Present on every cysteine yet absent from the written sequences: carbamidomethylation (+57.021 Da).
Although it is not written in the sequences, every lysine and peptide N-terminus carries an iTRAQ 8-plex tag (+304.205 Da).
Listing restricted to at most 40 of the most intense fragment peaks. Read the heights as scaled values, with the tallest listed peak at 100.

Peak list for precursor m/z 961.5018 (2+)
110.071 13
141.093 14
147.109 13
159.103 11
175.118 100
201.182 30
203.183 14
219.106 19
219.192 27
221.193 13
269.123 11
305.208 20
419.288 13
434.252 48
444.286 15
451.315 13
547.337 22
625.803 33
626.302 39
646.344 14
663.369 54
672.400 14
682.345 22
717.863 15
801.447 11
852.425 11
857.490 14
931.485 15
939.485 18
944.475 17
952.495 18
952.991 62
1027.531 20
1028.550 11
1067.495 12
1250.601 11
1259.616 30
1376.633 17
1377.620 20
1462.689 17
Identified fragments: {"y1 +R": 175.118, "y6": 672.400, "y7 +E": 801.447, "y9 +PE": 1027.531, "y11 +MT": 1259.616, "b3 +RSD": 663.369, "b8": 1250.601, "b8(2+)": 625.803, "b9(2+) +L": 682.345, "b10(2+) +A": 717.863, "b3-NH3": 646.344, "precursor-H2O(2+)": 952.495, "precursor-NH3(2+)": 952.991, "b8(2+) M+1": 626.302}
Proposed peptide: RSDMTPEELAALER
P(correct): 99%
Other candidates: none found
Mods: only the fixed ones
Formula: C73[13C]7H136N23[15N]O28S
Monoisotopic mass: 1920.9882 Da
Mass error: +0.5 ppm
Explained intensity: 50%
Bond coverage: 7 of 13
From protein: Probable small nuclear ribonucleoprotein Sm D2 (C7M84_005998, A0A423TG80)
Location: 261-274
Protein's organism: Penaeus vannamei

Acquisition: This one is from Penaeus vannamei. Sample details: material: hepatopancreas; treatment: white spot syndrome virus infection; time: 12 h post infection. Protein cleavage by trypsin. For these measurements the instrument was Q Exactive HF.